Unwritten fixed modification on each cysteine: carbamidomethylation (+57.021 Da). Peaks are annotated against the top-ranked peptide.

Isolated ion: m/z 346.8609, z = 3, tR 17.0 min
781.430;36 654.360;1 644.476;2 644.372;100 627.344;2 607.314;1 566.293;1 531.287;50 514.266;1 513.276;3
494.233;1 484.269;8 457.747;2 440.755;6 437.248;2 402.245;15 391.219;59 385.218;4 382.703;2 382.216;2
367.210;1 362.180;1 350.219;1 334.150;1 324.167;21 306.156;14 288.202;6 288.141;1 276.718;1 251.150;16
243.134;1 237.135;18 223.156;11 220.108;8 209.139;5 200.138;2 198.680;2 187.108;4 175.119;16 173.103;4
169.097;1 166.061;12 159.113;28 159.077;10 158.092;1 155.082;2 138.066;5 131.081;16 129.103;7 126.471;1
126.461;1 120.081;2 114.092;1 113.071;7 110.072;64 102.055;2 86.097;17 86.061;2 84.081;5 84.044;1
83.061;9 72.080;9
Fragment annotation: 175.119: y1 +R | 288.202: y2 +L | 402.245: y3 +N | 531.287: y4 +E | 644.372: y5 +L | 781.430: y6 +H | 391.219: y6 2+ | 440.755: y7 2+ +V | 484.269: y8 2+ +S | 159.077: b2 +AS | 158.092: y1-NH3 | 385.218: y3-NH3 | 513.276: y4-H2O | 514.266: y4-NH3 | 627.344: y5-NH3 | 382.216: y6-H2O 2+ | 382.703: y6-NH3 2+ | 131.081: a2 | 159.113: int. SV-CO | 169.097: int. SV-H2O | 187.108: int. SV | 209.139: int. VH-CO | 223.156: int. HL-CO | 237.135: int. VH | 243.134: int. LE | 251.150: int. HL | 306.156: int. SVH-H2O | 324.167: int. SVH | 350.219: int. VHL | 437.248: int. SVHL | 494.233: int. HLEN | 72.080: imm(V) | 84.044: imm(E-H2O) | 86.097: imm(L/I) | 102.055: imm(E) | 110.072: imm(H)
Best hit: ASVHLENLR - almost certain, 99%
Mods: none; Chemical formula: C44H75N15O14; Theoretical neutral mass: 1037.5618 Da; Mass error: -0.9 ppm; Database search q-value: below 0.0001; Measured neutral mass: 1037.561 Da; Order not fixed by the main ion series: none

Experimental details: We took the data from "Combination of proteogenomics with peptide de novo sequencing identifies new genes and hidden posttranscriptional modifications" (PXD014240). This sample is of Sordaria macrospora origin. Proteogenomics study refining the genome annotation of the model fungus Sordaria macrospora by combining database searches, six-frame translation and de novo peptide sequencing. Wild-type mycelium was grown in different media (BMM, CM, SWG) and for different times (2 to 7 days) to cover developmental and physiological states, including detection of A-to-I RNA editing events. Recorded for this sample: strain: R19027 (wild type); genotype: wild type; genome: PRJNA391581; material: mycelium; time: 7 days; medium: BMM liquid medium; method: trypsin digestion, pH 8. Proteolysis: trypsin.